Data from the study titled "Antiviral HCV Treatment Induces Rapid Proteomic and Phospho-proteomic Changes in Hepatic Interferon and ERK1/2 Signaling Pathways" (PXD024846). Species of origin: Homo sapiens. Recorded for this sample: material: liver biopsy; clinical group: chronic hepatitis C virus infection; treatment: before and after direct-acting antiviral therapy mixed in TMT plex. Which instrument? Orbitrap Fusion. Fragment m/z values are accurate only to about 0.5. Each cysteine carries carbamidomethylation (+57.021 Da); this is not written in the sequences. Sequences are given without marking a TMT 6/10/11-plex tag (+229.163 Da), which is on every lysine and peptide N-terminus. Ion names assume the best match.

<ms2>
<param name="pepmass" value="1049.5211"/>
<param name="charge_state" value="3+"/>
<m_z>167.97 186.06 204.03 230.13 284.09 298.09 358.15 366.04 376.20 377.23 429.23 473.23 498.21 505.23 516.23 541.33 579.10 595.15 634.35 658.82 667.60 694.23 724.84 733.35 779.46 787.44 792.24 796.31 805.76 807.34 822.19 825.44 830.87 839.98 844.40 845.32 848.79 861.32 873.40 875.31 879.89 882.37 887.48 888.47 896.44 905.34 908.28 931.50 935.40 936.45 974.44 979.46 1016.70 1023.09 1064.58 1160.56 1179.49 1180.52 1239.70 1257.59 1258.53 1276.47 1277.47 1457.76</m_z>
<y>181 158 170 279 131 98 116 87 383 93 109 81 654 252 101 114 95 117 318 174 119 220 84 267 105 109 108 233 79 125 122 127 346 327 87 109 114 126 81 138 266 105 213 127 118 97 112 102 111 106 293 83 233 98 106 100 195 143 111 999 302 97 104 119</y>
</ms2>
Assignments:
| m/z | ion |
|---|---|
| 376.20 | y1 +K |
| 505.23 | y2 +E |
| 634.35 | y3 +E |
| 733.35 | y4 +V |
| 861.32 | y5 +Q |
| 974.44 | y6 +L |
| 1160.56 | y8 +SV |
| 1257.59 | y9 +P |
| 1457.76 | y11 +SL |
| 1276.47 | y20++ |
| 358.15 | b2 +GA |
| 429.23 | b3 +A |
| 792.24 | b6 +S[+79.9663]PV |
| 905.34 | b7 +L |
| 1277.47 | b10 +QED |
| 845.32 | b13++ +HCD |
| 844.40 | y5-NH3 |
| 498.21 | b4-H3PO4 |
| 807.34 | b7-H3PO4 |
| 887.48 | b7-H2O |
| 1064.58 | b9-H3PO4 |
| 1179.49 | b10-H3PO4 |
| 658.82 | b11-H3PO4++ |
| 796.31 | b13-H3PO4++ |
| 839.98 | b14-H3PO4++ |
| 879.89 | b14-H2O++ |
| 896.44 | b15-H3PO4++ |
| 805.76 | b21-H3PO4+++ |
| 935.40 | y14++ or b8-H3PO4 |
| 377.23 | y1 M+1 |
| 888.47 | b7-H2O M+1 |
| 1180.52 | b10-H3PO4 M+1 |
| 1258.53 | y9 M+1 |
Call: GAAS[+79.9663]PVLQEDHCDSLPSVLQVEEK
Probability correct: 0.99
Modified residues: phosphorylation on S4
Molecular formula: C126[13C]8H219N32[15N]2O48PS
Taxon: Homo sapiens
Measured neutral mass: 3145.541 Da